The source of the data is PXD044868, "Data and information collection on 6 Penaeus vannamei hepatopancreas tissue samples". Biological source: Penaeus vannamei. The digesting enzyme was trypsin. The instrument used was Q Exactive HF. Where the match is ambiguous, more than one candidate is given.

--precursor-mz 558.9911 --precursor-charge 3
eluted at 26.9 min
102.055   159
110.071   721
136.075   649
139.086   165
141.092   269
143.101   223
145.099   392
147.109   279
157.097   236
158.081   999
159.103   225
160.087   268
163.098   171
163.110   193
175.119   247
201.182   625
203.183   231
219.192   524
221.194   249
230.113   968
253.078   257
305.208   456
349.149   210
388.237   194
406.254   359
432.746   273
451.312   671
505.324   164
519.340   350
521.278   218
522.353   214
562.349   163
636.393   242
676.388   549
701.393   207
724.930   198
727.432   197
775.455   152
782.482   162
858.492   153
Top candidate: [iTRAQ8plex]-TVGNVTYNAK[iTRAQ8plex] (almost certain)
Mods: an iTRAQ 8-plex tag on the N-terminus and an iTRAQ 8-plex tag on K10
Theoretical neutral mass: 1673.9562 Da
Matched intensity: 30%
Cleavages seen: 8 of 9
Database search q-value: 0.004
Specificity: one end was not made by the enzyme
Peak annotations: [(451.312, "y1"), (136.075, "immonium Y"), (676.388, "b4"), (305.208, "whole tag"), (406.254, "b1"), (636.393, "y3"), (522.353, "y2"), (349.149, "int YNA"), (505.324, "b2"), (562.349, "b3"), (858.492, "b6-H2O"), (775.455, "b5")]